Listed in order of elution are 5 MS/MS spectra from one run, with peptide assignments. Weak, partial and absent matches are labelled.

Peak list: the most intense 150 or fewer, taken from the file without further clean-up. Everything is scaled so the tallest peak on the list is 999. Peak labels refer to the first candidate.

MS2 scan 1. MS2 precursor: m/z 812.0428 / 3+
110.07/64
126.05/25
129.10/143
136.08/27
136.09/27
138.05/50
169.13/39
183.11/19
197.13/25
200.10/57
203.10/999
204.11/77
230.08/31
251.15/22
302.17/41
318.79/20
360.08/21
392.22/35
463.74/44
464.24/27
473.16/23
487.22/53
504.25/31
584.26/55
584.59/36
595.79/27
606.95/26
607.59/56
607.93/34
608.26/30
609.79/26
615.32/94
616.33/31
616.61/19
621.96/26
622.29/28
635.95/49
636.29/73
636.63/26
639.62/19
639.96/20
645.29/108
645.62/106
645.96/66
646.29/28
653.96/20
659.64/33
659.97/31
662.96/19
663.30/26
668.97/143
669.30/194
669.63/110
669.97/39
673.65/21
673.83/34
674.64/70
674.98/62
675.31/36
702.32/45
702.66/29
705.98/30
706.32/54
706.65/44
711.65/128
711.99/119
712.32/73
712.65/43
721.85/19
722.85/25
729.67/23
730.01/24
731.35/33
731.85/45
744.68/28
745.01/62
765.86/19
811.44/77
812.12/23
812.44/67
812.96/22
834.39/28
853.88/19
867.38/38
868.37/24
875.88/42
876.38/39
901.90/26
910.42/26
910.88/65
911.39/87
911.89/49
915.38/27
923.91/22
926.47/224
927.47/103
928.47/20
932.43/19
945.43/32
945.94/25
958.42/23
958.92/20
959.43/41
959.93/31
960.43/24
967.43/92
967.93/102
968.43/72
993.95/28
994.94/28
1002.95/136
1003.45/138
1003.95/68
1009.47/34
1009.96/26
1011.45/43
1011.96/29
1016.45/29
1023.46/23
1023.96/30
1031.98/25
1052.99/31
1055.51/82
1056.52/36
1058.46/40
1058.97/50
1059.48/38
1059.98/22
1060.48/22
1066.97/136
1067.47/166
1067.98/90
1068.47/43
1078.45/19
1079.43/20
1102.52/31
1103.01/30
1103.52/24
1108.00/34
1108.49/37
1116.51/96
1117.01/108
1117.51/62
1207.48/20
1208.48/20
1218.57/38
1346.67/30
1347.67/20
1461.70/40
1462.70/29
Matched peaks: -
Potential peptides: not identified

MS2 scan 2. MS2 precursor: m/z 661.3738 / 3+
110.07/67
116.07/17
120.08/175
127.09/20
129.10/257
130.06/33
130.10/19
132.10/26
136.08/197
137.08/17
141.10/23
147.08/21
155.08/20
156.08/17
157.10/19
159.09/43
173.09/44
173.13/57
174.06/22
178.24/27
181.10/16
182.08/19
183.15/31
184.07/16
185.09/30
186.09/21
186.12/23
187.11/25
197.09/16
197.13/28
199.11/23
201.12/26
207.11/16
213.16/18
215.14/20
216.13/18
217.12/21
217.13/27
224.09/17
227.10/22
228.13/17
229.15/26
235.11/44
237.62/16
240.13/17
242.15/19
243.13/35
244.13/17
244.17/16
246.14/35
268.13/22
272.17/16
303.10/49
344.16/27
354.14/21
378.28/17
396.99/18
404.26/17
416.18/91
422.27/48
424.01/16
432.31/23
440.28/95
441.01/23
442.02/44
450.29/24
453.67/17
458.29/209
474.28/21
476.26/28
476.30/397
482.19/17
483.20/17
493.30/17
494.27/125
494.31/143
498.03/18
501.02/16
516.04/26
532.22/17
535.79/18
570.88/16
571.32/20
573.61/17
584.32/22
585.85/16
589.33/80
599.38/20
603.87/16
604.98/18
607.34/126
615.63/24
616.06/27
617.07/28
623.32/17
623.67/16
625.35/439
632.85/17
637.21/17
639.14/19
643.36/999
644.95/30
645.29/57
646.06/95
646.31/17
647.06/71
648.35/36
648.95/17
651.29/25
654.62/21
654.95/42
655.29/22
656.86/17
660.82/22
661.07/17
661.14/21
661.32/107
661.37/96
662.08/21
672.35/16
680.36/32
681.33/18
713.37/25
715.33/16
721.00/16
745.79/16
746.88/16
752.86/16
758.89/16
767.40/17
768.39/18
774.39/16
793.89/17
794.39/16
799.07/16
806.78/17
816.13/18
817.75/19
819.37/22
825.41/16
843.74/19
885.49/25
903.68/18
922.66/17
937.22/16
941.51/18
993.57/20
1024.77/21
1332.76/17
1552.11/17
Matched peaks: -
Potential peptides: not identified

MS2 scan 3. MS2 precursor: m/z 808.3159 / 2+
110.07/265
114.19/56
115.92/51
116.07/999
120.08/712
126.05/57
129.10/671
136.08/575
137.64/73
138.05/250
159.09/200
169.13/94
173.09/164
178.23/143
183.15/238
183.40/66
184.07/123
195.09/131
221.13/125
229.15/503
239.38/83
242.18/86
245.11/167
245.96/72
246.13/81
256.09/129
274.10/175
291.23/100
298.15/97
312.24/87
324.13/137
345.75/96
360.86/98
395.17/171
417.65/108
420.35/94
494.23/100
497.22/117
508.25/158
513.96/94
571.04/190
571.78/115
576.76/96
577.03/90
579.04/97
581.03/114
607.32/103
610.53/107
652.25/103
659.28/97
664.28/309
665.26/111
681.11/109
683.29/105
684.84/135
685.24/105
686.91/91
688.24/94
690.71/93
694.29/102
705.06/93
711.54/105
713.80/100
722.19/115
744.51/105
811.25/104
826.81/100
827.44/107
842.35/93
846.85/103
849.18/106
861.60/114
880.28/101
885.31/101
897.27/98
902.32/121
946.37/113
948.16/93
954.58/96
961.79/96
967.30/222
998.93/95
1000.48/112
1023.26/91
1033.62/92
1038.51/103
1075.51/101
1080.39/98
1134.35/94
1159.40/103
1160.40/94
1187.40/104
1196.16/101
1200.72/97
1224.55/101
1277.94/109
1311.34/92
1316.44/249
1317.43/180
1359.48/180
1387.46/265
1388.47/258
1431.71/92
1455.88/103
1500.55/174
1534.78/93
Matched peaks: -
Potential peptides: unknown

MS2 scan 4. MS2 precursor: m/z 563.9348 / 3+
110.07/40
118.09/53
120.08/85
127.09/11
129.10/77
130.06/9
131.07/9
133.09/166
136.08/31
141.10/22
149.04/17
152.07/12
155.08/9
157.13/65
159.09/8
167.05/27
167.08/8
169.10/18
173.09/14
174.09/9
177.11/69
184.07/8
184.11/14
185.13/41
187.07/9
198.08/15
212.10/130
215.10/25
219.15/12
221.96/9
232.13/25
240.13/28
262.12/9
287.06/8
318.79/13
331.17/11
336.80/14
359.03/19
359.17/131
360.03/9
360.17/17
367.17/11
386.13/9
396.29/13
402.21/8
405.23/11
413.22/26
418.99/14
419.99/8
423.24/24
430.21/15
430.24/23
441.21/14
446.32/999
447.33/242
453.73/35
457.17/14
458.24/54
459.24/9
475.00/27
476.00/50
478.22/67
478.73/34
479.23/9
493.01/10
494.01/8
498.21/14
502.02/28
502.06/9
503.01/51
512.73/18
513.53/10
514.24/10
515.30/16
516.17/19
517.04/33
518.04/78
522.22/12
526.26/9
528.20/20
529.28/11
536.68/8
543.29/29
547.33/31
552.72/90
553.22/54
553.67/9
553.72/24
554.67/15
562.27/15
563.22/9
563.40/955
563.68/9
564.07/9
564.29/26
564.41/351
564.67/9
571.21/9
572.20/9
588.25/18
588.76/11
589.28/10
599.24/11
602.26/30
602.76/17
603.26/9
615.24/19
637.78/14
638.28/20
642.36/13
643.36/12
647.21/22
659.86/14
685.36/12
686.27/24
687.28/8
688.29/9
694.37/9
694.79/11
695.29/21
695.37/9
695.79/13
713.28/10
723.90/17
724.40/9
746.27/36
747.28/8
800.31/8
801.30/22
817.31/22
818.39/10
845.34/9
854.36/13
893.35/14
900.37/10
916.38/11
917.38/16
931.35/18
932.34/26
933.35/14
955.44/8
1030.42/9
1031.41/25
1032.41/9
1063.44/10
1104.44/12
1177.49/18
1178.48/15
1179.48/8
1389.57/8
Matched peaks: -
Potential peptides: no peptide assigned

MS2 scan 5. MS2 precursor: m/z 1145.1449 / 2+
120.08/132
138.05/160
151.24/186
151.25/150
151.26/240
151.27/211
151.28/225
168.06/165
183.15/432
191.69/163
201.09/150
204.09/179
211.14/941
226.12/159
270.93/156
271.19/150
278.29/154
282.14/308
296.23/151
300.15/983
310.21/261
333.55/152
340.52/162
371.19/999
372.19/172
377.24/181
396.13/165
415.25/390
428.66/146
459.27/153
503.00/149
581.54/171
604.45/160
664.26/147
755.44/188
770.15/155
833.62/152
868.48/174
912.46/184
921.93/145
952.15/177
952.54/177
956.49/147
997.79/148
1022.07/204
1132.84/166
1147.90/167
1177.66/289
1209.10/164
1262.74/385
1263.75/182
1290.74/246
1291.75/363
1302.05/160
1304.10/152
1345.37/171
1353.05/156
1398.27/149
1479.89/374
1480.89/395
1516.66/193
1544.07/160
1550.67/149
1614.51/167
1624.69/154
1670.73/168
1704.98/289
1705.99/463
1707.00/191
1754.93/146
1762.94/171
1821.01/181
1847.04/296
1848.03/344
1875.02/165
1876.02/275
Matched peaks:
y4	415.25
y14	1479.89
y16 +PQ	1704.98
b2 +[Acetyl]-AS	201.09
b3 +V	300.15
b4 +A	371.19
b18	1875.02
b3-H2O	282.14
PLV internal	310.21
b4 iso1	372.19
y14 iso1	1480.89
y16 iso1	1705.99
y16 iso2	1707.00
b18 iso1	1876.02
Potential peptides:
1. [Acetyl]-ASVAVDPQPSVVTRVVNLPLVS (confidence 90%)
Modified residues: acetylation on the N-terminus | Monoisotopic mass: 2288.2740 Da | Bonds covered: 6 of 21 | Protein match: Perilipin-2 (PLIN2, Q99541) | Residues: 2-23

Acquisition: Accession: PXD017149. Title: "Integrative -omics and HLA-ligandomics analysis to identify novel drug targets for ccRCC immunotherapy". Taxonomy: Homo sapiens. Conditions of this sample: material: tumor tissue; clinical group: clear cell renal cell carcinoma; extract: HLA class II peptides (Tü39 and L243 immunoprecipitation). Enzyme: none (no digestion step). These are HCD spectra acquired on LTQ Orbitrap.